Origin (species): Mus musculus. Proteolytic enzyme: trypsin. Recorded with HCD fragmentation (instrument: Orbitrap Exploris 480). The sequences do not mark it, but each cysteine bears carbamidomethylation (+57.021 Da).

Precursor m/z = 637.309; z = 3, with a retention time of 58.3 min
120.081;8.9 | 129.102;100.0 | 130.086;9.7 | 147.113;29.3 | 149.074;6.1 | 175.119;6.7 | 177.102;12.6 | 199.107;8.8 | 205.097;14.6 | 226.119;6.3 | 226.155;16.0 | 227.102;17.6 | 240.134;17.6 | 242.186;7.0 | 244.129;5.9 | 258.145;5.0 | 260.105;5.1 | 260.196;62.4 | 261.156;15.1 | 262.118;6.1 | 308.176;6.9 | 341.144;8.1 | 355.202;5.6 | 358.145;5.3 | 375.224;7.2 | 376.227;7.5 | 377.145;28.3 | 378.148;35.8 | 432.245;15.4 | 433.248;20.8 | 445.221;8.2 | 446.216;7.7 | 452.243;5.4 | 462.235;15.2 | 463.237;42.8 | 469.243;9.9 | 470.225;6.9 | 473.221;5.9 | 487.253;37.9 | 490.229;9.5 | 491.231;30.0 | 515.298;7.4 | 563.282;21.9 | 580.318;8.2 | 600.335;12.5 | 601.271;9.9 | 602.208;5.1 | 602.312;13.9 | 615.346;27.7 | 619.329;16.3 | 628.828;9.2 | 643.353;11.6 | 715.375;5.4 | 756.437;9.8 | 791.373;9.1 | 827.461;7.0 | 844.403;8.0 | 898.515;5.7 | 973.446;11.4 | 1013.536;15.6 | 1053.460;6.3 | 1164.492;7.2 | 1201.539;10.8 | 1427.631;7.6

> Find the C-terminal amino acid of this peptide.
K, that is, lysine.

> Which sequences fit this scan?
{"KEPKPEPMEEDLPENK": "secure, 99%"}

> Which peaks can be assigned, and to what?
129.102 y1-H2O | 130.086 y1-NH3 | 147.113 y1 | 240.134 b2-H2O | 244.129 y4(2+) | 258.145 b2 | 261.156 y2 | 341.144 int PEN | 358.145 int EPM | 469.243 b8(2+) | 470.225 y4-NH3 | 487.253 y4 | 600.335 y5 | 601.271 y10(2+) | 602.208 int PMEED | 844.403 y7 | 973.446 y8 | 1201.539 y10 | 1427.631 y12
Probably co-isolated: MQDAAIQATPAR (2+, m/z 636.82): 175.119 y1 | 260.105 b2 | 643.353 y6 | 756.437 y7 | 898.515 y9 | 1013.536 y10